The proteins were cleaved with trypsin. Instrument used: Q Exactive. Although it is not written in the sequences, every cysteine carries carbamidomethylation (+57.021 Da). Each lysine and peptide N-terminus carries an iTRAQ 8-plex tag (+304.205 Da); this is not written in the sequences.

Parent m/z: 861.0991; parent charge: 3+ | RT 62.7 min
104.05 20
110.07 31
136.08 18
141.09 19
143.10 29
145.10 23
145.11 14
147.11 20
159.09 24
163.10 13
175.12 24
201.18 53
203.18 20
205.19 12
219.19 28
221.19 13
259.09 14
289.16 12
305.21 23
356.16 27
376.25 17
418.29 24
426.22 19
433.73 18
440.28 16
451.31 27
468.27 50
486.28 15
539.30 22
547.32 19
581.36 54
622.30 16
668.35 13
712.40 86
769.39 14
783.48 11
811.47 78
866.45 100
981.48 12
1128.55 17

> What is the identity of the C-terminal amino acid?
R = arginine.

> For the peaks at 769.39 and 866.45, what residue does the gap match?
For a gap of 97.06, the match is proline (P), with residue mass 97.05.

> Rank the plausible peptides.
YIMVPSGNMGVFDPTEIHNR
Estimated confidence: 0.99

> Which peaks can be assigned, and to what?
104.05 [immonium M], 110.07 [immonium H], 136.08 [immonium Y], 175.12 [y1], 289.16 [y2], 356.16 [int PSGN], 426.22 [y3], 433.73 [y7++], 440.28 [a1], 468.27 [b1], 539.30 [y4], 581.36 [b2], 668.35 [y5], 712.40 [b3], 769.39 [y6], 783.48 [a4], 811.47 [b4], 866.45 [y7], 981.48 [y8], 1128.55 [y9]

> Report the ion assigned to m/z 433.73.
m/z 433.73 is due to y7++, that is, the last 7 residues (PTEIHNR), charge 2+.

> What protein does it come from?
Protein cornichon homolog 4 (CNIH4, Q9P003), residues 85 to 104.

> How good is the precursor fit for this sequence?
The mass error is -0.7 ppm, as the calculated m/z is 861.0997.